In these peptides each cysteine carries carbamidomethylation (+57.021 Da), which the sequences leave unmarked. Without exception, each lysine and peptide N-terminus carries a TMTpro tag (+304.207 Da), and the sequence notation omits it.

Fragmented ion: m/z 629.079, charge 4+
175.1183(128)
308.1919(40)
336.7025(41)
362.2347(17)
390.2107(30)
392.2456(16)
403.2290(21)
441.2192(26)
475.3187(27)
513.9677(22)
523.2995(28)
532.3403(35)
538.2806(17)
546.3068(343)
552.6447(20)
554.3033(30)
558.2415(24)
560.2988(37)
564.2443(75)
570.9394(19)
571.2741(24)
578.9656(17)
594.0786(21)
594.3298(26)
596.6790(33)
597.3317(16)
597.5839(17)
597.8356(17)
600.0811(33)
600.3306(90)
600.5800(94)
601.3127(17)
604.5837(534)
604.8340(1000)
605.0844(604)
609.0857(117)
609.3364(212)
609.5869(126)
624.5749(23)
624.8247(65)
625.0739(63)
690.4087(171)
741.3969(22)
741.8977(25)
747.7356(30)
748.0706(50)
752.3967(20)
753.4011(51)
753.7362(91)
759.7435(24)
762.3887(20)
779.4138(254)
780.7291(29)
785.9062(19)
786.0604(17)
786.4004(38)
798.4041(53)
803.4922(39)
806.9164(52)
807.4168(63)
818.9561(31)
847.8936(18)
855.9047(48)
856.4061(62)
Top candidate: GLGTGLPERPRES(ph)PQLHER
Probability: 80%
Competing matches: none found
Observed mass: 2512.287 Da
Fragment matches:
604.8340  prec-H3PO4(4+) 13C
605.0844  prec-H3PO4(4+) 13C2
604.5837  prec-H3PO4(4+)
779.4138  y6
690.4087  b5
175.1183  y1
624.8247  prec-NH3(4+)
807.4168  y13-H3PO4(2+) 13C
625.0739  prec-NH3(4+) 13C
856.4061  y13(2+) 13C
806.9164  y13-H3PO4(2+)
855.9047  y13(2+)
803.4922  b6
532.3403  b3
818.9561  b13-H3PO4(2+)
390.2107  y6(2+)
554.3033  y4
523.2995  b12(3+)
475.3187  b2
441.2192  y3
571.2741  y13(3+) 13C
624.5749  prec-H2O(4+)
762.3887  y6-NH3
570.9394  y13(3+)
578.9656  b13(3+)
362.2347  b1

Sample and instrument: Protease: trypsin. Fragmentation was done with HCD.